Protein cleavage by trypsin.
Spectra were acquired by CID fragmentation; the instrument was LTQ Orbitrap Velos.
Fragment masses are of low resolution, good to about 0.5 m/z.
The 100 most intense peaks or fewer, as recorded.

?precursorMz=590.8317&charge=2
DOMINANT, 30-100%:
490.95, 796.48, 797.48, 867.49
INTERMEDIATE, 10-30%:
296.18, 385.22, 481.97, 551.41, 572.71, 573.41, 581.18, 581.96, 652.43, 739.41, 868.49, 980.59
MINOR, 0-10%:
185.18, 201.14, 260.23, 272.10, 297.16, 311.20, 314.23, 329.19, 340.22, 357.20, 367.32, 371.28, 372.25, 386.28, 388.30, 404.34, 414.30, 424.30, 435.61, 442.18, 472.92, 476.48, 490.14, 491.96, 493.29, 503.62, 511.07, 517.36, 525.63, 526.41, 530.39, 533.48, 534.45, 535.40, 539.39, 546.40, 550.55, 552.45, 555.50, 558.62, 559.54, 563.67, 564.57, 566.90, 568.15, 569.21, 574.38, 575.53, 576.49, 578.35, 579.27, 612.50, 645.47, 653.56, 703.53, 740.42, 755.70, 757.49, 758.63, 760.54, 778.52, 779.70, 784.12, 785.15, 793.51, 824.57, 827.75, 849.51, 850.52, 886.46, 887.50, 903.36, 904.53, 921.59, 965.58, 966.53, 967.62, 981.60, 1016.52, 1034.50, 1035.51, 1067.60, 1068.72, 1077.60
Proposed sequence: LSLAGSTYQLK (99%)
Intensity explained: 67%; Backbone bonds with an ion: 10 of 10; Observed mass: 1179.649 Da; Order not fixed by the main ion series: none
Labelled peaks: 260.23 [y2] | 388.30 [y3] | 551.41 [y4] | 652.43 [y5] | 739.41 [y6] | 796.48 [y7] | 867.49 [y8] | 980.59 [y9] | 490.95 [y9^2] | 1067.60 [y10] | 201.14 [b2] | 314.23 [b3] | 385.22 [b4] | 793.51 [b8] | 921.59 [b9] | 1034.50 [b10] | 371.28 [y3-NH3] | 778.52 [y7-H2O] | 849.51 [y8-H2O] | 481.97 [y9-H2O^2] | 296.18 [b3-H2O] | 367.32 [b4-H2O] | 424.30 [b5-H2O] | 1016.52 [b10-H2O] | 414.30 [a5] | 581.96 [precursor-H2O^2] | 386.28 [b4+i] | 552.45 [y4+i] | 653.56 [y5+i] | 740.42 [y6+i] | 779.70 [y7-H2O+i] | 797.48 [y7+i] | 868.49 [y8+i] | 981.60 [y9+i] | 1035.51 [b10+i] | 1068.72 [y10+i]